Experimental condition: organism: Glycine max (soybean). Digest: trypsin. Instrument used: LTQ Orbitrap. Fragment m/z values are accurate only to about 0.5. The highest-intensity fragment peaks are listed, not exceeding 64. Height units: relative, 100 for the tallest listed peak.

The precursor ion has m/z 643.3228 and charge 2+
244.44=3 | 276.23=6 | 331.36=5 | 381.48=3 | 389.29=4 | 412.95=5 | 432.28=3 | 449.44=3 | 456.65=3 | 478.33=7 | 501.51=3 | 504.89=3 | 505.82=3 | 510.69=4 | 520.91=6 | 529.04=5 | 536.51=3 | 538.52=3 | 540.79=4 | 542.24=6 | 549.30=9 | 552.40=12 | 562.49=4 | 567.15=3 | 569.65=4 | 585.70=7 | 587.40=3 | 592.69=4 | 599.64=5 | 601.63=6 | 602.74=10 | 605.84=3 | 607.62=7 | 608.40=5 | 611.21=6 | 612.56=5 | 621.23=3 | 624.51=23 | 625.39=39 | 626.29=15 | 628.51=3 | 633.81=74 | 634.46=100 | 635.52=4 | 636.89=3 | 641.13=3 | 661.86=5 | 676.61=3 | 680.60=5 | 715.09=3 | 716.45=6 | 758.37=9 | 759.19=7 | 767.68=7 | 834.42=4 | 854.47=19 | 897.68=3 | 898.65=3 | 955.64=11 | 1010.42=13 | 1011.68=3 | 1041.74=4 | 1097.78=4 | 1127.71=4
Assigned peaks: y(2) +TR at 276.23; y(3) +L at 389.29; y(4) +Y at 552.40; y(5) +Q at 680.60; y(7) +SS at 854.47; y(8) +T at 955.64; y(10)^2 +AA at 549.30; b(4) at 331.36; b(5) +T at 432.28; b(10) at 1010.42; b(8)-H2O at 716.45; p-H2O^2 at 634.46
ID: TSAATSSQYLTR, probability 0.99
PTMs: none
Elemental formula: C53H88N16O21
Theoretical neutral mass: 1284.6310 Da
Mass error: +0.0 ppm
Matched intensity: 35%
Backbone bonds with an ion: 7 of 11
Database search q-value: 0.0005
Residues whose order the peaks leave open: T1-S2, T11-R12